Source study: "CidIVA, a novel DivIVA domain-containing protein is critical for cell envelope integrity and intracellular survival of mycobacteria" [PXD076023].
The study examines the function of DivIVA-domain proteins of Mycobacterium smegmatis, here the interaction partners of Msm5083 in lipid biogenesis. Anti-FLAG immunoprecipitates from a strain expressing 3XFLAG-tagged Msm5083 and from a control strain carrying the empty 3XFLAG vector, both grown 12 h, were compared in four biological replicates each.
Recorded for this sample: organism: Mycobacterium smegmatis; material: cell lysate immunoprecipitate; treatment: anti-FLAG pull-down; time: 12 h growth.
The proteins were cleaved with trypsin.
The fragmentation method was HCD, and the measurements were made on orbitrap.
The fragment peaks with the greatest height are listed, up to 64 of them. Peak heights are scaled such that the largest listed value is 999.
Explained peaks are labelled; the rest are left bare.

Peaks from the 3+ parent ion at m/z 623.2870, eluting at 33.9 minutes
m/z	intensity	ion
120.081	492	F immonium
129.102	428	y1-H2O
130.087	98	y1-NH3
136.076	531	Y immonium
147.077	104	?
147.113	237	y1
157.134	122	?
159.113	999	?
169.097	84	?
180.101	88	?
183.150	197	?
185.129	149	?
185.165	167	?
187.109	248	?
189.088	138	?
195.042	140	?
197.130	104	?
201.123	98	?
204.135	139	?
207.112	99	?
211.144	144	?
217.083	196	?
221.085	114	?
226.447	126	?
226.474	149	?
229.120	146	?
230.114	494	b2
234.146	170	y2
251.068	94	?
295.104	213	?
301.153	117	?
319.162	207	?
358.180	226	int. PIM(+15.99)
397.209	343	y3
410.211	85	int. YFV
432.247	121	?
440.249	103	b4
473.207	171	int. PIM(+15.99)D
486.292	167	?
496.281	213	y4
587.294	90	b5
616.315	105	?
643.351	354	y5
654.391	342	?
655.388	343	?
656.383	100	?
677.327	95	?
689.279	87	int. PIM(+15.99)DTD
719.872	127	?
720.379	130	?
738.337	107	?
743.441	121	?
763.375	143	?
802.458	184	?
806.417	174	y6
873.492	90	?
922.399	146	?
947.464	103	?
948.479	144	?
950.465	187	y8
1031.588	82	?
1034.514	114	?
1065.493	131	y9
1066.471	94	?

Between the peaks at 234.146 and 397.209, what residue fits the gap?
The two peaks differ by 163.063; this matches tyrosine (Y), residue mass 163.063.

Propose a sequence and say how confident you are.
TQPIM(+15.99)DTDGSYFVYSK (99%)